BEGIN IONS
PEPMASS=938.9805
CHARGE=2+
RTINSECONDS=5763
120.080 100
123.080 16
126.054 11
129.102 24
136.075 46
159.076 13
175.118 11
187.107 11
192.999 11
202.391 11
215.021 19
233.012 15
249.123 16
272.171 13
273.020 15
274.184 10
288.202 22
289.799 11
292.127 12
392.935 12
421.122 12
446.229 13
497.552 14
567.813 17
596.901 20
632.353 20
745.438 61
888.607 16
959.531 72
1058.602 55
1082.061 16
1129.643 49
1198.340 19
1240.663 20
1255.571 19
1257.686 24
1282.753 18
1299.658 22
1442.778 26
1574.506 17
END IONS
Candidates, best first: {"DAFTGQQAVDVIC(+57.02)AIIR": "confident, 99%"}
PTMs: carbamidomethylation on C13
Chemical formula: C81H133N23O26S
Matched intensity: 53%
Backbone bonds with an ion: 9 of 16
Protein: RHO1 GDP-GTP exchange protein 2 (ROM2, P51862)
Observed mass: 1875.946 Da
Order not shown by the fragments: D1-T4, G5-Q6, D10-V11, C13-I15
Marked peaks: 175.12 y1, 288.20 y2, 632.35 y5, 745.44 y6, 959.53 y8, 1058.60 y9, 1129.64 y10, 1257.69 y11, 1442.78 y13, 1240.66 y11-NH3, 159.08 a2, 249.12 internal FT, 120.08 immonium F

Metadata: Origin (species): Saccharomyces cerevisiae. Digestion of the proteins employed trypsin. Which instrument and fragmentation? Q Exactive and HCD.